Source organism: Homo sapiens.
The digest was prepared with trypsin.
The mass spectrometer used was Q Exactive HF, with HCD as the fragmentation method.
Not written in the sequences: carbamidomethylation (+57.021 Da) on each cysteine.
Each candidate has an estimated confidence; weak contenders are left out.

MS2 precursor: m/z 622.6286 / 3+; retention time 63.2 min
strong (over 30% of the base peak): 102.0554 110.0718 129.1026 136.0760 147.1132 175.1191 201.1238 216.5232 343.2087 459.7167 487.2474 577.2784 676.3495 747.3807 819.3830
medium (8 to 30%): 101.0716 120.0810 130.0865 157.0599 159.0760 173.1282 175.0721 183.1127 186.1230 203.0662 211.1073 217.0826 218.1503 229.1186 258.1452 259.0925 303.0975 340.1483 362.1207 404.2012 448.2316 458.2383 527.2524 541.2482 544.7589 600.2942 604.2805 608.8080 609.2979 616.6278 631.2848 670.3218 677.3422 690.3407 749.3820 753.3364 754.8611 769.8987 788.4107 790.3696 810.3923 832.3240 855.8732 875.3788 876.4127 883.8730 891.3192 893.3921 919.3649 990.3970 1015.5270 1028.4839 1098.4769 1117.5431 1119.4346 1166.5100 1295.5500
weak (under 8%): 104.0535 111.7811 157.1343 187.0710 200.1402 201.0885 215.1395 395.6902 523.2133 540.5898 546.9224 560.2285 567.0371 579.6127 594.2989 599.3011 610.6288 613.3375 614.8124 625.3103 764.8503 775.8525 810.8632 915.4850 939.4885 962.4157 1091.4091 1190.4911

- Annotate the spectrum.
  175.1191 y1
343.2087 y3
458.2383 y4
670.3218 y6
487.2474 y8++
544.7589 y9++
608.8080 y10++
690.3407 y11++
754.8611 y12++
819.3830 y13++
579.6127 y14+++
229.1186 b2
893.3921 b7
810.8632 b13++
600.2942 y10-NH3++
211.1073 b2-H2O
340.1483 b3-H2O
875.3788 b7-H2O
753.3364 b12-H2O++
102.0554 a1
201.1238 a2
616.6278 p-H2O+++
120.0810 imm F
136.0760 imm Y

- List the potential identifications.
  EVEEYKN[Deamidated]FRPDDPAR - 99%